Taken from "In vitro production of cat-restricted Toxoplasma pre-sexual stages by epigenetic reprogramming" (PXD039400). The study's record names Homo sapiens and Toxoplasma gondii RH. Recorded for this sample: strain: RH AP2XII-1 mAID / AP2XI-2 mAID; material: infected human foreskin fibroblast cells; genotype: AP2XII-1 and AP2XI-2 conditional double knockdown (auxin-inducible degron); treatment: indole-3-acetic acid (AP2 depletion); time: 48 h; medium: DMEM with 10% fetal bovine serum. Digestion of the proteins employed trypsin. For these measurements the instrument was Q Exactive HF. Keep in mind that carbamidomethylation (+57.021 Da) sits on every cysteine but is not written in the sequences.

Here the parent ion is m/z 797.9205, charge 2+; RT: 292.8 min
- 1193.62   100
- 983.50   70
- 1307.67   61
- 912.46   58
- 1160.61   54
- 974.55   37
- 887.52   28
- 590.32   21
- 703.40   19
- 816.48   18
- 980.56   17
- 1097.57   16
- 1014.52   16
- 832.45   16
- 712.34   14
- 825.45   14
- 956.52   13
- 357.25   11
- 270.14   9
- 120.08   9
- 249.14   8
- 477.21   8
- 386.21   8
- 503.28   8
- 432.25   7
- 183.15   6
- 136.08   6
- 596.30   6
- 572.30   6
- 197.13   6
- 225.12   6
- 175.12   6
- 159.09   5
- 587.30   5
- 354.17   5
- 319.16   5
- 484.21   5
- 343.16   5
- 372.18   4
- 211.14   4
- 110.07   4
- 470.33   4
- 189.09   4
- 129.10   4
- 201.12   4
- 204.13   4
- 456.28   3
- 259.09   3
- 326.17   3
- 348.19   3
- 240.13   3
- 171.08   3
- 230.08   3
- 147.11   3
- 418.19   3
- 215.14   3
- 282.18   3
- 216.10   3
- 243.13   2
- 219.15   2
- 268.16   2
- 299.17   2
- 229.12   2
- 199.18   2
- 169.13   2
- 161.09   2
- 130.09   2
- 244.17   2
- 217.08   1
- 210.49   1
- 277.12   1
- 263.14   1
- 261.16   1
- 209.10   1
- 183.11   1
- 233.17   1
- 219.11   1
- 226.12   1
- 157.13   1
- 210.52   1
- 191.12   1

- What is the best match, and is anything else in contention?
  TSVFDASALLSALDGK
Conf.: 0.99

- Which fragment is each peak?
  120.08 Imm-F
129.10 y1-18
130.09 y1-17
147.11 y1
161.09 a2
171.08 b2-18
189.09 b2
204.13 y2
270.14 b3-18
319.16 y3
432.25 y4
503.28 y5
572.30 y6-18
590.32 y6
703.40 y7
816.48 y8
887.52 y9
974.55 y10
1160.61 y12

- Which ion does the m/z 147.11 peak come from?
  At m/z 147.11: y1, corresponding to the last residue (K), charge 1+.

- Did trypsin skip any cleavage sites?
  No missed sites.